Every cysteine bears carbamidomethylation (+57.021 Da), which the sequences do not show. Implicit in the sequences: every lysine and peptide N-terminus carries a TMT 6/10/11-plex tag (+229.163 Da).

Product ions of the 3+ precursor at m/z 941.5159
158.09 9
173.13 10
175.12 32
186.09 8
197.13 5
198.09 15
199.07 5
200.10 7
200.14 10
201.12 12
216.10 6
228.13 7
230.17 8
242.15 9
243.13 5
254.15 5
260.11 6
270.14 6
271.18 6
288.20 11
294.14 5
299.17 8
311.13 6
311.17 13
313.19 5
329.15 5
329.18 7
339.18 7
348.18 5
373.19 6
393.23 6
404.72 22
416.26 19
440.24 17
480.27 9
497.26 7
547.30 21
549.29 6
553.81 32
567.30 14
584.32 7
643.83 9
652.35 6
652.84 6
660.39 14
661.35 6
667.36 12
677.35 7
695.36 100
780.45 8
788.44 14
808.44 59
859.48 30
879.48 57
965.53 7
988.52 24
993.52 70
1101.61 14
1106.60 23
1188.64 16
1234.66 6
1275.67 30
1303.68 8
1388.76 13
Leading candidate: YSSQLANLQSLLSSLEAQLMQIR
Est. probability: 0.99
Calculated mass: 2821.5211 Da | Mass error: +1.7 ppm | Backbone bonds with an ion: 21 of 22 | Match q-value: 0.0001 | Observed mass: 2821.526 Da | Order taken from the database: S10-L11
Explained peaks:
175.12: y1
288.20: y2
416.26: y3
547.30: y4
660.39: y5
788.44: y6
859.48: y7
988.52: y8
1101.61: y9
1188.64: y10
1275.67: y11
1388.76: y12
393.23: b1
480.27: b2
567.30: b3
695.36: b4
808.44: b5
879.48: b6
993.52: b7
1106.60: b8
1234.66: b9
158.09: y1-NH3
271.18: y2-NH3
549.29: b3-H2O
677.35: b4-H2O
1303.68: b10-H2O
667.36: a4
780.45: a5
965.53: a7
173.13: internal SL-CO
186.09: internal AN
198.09: internal SQ-H2O
200.10: internal AQ
200.14: internal NL-CO
201.12: internal SL
216.10: internal SQ
228.13: internal NL
242.15: internal QL
243.13: internal LE
260.11: internal MQ
299.17: internal LAN
311.13: internal EAQ-H2O
311.17: internal SQL-H2O
313.19: internal QLA
329.15: internal EAQ
329.18: internal SQL
373.19: internal QLM
230.17: intact tag

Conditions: The sample analysed here came from Homo sapiens. The digestion used trypsin. Measured on Q Exactive HF (HCD).